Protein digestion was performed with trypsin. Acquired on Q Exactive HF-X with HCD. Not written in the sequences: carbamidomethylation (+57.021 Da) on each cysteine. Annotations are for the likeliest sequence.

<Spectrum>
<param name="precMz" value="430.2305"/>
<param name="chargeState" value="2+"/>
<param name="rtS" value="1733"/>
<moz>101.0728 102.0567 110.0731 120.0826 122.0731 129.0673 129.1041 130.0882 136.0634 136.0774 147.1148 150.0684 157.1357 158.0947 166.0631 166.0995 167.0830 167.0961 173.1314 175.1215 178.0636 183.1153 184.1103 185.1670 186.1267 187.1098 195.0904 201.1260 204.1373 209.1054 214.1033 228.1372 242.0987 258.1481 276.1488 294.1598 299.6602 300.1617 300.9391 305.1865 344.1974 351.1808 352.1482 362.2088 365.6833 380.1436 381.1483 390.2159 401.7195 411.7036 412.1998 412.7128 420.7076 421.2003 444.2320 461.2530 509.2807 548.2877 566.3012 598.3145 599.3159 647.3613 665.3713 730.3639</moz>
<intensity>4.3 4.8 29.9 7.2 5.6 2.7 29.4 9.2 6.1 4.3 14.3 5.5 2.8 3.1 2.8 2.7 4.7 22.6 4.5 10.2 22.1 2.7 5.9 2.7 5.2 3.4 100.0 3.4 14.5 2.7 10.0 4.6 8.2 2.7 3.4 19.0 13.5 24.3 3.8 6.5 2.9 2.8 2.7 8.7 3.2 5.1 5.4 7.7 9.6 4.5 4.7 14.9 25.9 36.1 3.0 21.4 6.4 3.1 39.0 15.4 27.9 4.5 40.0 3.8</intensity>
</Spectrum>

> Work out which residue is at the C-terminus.
Lysine [K].

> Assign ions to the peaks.
b2 at 195.09; y7 at 665.37; y6 at 566.30; H immonium at 110.07; y1-H2O at 129.10; a2 at 167.10; b3 at 294.16; y2 at 204.14; y1 at 147.11; y8^2+ at 401.72; y1-NH3 at 130.09; y4 at 362.21; F immonium at 120.08; y3 at 305.19; y5 at 509.28; y2-H2O at 186.13; y7-H2O at 647.36; b3-H2O at 276.15; y2-NH3 at 187.11; y6-H2O at 548.29; y4-H2O at 344.20; b4 at 351.18

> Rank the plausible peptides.
#1 GHVGFGTGK (prob. 0.99)

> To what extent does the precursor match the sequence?
The calculated value is m/z 430.2247, and the resulting error is +13.5 ppm.